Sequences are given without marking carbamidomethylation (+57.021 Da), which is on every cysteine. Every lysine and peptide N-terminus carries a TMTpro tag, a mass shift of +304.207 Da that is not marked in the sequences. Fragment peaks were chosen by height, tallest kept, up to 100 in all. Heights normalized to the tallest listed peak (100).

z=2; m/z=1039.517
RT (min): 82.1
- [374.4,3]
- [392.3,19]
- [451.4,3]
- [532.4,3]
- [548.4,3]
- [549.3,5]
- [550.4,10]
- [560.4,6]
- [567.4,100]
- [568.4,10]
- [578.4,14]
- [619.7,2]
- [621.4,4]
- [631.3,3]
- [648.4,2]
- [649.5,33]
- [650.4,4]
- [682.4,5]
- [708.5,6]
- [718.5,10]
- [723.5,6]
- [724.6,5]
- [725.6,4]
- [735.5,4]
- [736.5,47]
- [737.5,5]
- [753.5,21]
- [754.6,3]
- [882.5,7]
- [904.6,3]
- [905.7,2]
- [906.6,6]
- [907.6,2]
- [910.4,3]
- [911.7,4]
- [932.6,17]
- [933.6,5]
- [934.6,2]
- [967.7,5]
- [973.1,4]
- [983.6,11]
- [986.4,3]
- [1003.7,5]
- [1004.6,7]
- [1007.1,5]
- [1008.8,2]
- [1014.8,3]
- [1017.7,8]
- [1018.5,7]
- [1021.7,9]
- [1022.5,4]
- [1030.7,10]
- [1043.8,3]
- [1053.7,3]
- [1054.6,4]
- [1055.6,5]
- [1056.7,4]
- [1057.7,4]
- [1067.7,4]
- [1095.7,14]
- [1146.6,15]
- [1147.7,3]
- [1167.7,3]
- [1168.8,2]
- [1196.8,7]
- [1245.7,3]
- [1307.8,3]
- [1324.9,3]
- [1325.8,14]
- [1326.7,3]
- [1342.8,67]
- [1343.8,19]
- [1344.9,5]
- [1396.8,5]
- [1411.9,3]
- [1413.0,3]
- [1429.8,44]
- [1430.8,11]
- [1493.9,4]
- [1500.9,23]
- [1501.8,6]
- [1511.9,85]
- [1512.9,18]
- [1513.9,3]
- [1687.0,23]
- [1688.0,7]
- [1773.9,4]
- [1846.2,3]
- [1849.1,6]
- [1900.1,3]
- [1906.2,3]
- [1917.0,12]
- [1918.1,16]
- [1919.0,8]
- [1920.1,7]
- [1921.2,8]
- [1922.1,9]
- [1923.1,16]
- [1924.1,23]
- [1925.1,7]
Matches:
1) SWASPVYTEADGTFSR 99%
Modifications: only the fixed ones | Monoisotopic mass: 2077.0077 Da | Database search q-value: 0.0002 | Species: Homo sapiens | Neutral mass: 2077.019 Da | Stretches of unproven order: G12-R16
Matched peaks: 392.3 -> b1 or y3-17; 549.3 -> y5-18; 550.4 -> a2 or y5-17; 560.4 -> b2-18; 567.4 -> y5; 568.4 -> y5 isotope; 578.4 -> b2; 621.4 -> a3; 649.5 -> b3; 650.4 -> b3 isotope; 682.4 -> y6; 708.5 -> a4; 718.5 -> b4-18; 735.5 -> y7-18; 736.5 -> b4; 737.5 -> b4 isotope; 753.5 -> y7; 754.6 -> y7 isotope; 882.5 -> y8; 904.6 -> a6; 932.6 -> b6; 933.6 -> b6 isotope; 983.6 -> y9; 1030.7 -> prec-18^2+; 1067.7 -> a7; 1095.7 -> b7; 1146.6 -> y10; 1147.7 -> y10 isotope; 1196.8 -> b8; 1245.7 -> y11; 1307.8 -> b9-18; 1325.8 -> b9; 1326.7 -> b9 isotope; 1342.8 -> y12; 1343.8 -> y12 isotope; 1396.8 -> b10; 1429.8 -> y13; 1430.8 -> y13 isotope; 1493.9 -> b11-18; 1500.9 -> y14; 1501.8 -> y14 isotope; 1511.9 -> b11; 1512.9 -> b11 isotope; 1687.0 -> y15; 1688.0 -> y15 isotope

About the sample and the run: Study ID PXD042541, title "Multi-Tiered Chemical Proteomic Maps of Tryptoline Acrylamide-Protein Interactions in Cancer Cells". Organism of origin: Homo sapiens. Human cancer cells treated with alkynylated stereoprobes; labelled proteins enriched and analysed by multiplexed chemoproteomic LC-MS/MS on Orbitrap Fusion/Eclipse. Recorded for this sample: strain: Ramos; material: cells. Cleaved with trypsin. Peptide fragmentation: CID. MS2 resolution: low (0.5 m/z tolerance).